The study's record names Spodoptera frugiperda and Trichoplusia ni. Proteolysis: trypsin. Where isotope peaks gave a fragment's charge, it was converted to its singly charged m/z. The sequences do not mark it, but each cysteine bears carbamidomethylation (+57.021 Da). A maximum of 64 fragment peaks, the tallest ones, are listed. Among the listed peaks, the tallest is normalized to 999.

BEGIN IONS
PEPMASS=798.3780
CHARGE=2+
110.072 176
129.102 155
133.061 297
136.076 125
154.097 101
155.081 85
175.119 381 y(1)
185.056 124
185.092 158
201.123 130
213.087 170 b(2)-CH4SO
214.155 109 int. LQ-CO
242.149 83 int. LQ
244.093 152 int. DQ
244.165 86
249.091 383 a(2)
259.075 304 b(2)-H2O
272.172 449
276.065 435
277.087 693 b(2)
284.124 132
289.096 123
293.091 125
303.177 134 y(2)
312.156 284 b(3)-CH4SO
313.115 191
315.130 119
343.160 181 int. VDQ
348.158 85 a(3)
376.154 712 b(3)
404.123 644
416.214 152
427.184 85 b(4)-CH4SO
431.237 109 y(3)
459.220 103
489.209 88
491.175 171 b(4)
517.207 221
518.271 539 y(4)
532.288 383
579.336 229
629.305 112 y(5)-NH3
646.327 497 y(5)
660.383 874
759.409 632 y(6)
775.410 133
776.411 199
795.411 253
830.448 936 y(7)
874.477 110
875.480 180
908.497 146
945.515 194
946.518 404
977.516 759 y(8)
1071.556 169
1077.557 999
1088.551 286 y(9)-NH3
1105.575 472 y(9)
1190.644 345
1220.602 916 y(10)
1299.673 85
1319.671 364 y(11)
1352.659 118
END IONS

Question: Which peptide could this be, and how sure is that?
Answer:
#1 M[+15.9949]EVDQFALQSQQR (prob. 99%)

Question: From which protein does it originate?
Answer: SFRICE_001003 (SFRICE_001003, A0A2H1W0C5, Spodoptera frugiperda), residues 181 to 193 (other genes whose proteins hold it: 1).

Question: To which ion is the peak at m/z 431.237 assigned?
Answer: m/z 431.237 represents y(3), namely the last 3 residues (QQR), charge 1+.